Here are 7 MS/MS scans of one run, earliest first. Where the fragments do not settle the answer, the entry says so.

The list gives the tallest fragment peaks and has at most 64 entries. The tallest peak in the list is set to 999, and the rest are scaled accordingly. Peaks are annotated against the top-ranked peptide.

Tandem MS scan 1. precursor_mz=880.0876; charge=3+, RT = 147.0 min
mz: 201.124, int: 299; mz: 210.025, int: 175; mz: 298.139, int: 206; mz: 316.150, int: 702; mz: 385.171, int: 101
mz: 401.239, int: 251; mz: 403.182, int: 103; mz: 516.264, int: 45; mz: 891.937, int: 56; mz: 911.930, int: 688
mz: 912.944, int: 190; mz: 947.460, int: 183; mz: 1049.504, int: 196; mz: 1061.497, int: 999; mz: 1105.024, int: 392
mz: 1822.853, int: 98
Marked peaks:
201.124 b2
298.139 b3-H2O
316.150 b3
403.182 int(SDIS)
516.264 b5
911.930 y17++
947.460 y18++
1061.497 y20++
1105.024 y21++
1822.853 y17
Best hit: LSDISPMAPAAGPHEEVITC[Carbamidomethyl]DLADK at M+1 90%

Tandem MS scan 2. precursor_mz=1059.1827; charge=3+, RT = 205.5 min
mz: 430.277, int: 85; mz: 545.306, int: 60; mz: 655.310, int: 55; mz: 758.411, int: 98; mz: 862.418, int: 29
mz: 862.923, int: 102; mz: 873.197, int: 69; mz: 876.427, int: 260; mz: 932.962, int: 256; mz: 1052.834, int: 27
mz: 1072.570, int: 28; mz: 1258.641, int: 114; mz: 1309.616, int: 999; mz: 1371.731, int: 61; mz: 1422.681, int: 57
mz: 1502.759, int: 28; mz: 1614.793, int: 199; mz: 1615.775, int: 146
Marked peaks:
655.310 y11++
876.427 b14++
932.962 b15++
1052.834 parent-NH3+++
1309.616 y11
1422.681 y12
1614.793 b13
Best hit: YVNEVAYREFITEHLPQNEFFGESVR at M+2 60%

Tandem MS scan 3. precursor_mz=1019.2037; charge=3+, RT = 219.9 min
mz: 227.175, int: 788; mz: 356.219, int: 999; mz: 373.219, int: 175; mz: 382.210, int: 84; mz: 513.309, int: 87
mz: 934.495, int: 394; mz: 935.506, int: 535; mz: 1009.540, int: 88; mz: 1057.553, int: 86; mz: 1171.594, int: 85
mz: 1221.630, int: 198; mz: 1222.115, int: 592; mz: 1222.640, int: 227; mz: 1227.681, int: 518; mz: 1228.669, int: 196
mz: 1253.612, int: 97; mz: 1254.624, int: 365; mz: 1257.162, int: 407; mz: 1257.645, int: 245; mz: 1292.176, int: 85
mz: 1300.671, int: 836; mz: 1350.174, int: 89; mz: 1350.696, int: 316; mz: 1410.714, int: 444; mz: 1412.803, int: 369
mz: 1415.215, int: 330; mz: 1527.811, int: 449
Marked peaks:
227.175 b2
356.219 b3
373.219 y3
935.506 y17++
1057.553 y19++
1171.594 y21++
1222.115 y22++
1227.681 y11
1257.645 y23++
1350.696 y25++
1412.803 y13
1415.215 y26++
1527.811 y14
Best hit: ILEVSATDIEN[Deamidated]TQLDGKPLTDLLMAPTR 70%; alternatively ILEVSATDIENTQLDGKPLTDLLMAPTR at M+1 10%

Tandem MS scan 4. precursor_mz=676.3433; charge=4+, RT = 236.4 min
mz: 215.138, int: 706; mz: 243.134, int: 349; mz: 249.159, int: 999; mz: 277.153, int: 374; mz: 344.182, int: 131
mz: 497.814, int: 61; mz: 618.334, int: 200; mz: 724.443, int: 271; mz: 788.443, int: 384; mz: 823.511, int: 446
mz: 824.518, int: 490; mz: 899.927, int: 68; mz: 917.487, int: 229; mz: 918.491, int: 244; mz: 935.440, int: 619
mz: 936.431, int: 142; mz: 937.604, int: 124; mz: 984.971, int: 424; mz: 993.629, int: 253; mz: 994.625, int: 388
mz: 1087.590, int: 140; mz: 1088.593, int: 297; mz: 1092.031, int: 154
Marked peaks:
249.159 a2
277.153 b2
344.182 int(LET)
899.927 y15++
935.440 y16++
984.971 y17++
1092.031 y19++
Best hit: YLLETLVATEDREFYSHFGVSPK at M+1 60%

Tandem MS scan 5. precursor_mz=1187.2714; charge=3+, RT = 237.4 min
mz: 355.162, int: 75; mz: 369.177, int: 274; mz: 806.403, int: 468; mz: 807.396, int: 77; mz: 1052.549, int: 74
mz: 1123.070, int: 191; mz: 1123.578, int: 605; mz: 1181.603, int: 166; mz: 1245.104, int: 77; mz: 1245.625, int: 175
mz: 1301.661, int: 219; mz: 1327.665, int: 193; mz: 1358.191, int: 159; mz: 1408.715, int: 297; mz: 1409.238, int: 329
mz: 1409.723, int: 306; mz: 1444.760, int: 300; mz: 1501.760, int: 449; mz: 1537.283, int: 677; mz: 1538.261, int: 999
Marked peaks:
369.177 b4-H2O
806.403 y8
1052.549 y10
1123.070 y22++
1123.578 y11
1181.603 b12-H2O
1245.104 y24++
1245.625 b25-NH3++
1301.661 y25++
1327.665 y13
1358.191 y26++
1408.715 y27++
1501.760 y29++
1537.283 y30++
Best hit: LDGTVADATLLEDGFLKTDAGKGFAFVGPAFTDAK at M+1 90%

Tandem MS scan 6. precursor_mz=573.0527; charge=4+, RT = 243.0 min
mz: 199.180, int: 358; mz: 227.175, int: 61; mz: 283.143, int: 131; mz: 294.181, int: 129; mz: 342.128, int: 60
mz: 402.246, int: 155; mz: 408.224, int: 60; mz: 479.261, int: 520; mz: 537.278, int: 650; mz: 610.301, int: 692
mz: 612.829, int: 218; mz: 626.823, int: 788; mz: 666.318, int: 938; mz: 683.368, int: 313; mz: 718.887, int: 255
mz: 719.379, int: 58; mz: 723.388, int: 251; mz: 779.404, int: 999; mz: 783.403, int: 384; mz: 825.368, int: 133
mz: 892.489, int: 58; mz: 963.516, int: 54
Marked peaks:
199.180 a2
227.175 b2
294.181 y2
408.224 y3
479.261 y4
610.301 y5
626.823 b12++
683.368 b13++
718.887 b14++
723.388 y6
783.403 b15++
Best hit: LLFDLHGRN[Deamidated]GGAIAELMANFK at M+1 90%

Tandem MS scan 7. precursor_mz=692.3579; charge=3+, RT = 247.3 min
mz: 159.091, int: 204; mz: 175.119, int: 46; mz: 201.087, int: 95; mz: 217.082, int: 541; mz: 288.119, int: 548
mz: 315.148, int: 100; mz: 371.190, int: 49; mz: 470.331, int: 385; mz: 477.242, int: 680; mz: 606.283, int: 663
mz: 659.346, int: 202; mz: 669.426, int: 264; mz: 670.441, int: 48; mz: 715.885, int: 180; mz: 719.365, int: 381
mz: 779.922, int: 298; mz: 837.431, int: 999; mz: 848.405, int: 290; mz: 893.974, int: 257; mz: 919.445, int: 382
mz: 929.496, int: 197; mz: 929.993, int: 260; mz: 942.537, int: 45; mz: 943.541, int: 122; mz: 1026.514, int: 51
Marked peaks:
175.119 y1
217.082 b2
288.119 b3
659.346 y11++
715.885 y12++
779.922 y13++
837.431 y14++
893.974 y15++
929.496 y16++
929.993 y16++ M+1
Best hit: TDAIDQLLINALMEDSRR at M+1 85%

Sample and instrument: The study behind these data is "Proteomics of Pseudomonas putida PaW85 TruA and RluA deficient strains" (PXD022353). Species of origin: Pseudomonas putida KT2440. Cells grown in M9 glucose + casamino acids to mid-log (OD580 ~1.0); whole-cell proteome trypsin digested; label-free LC-MS/MS on Agilent 1200 nanoLC with LTQ Orbitrap XL; MaxQuant/Perseus quantification. Recorded for this sample: strain: PaW85 (KT2440 isogenic); material: whole cells; genotype: truA deletion; medium: M9 glucose + casamino acids; time: mid-log phase. enzyme=trypsin. The instrument in this experiment was LTQ Orbitrap XL.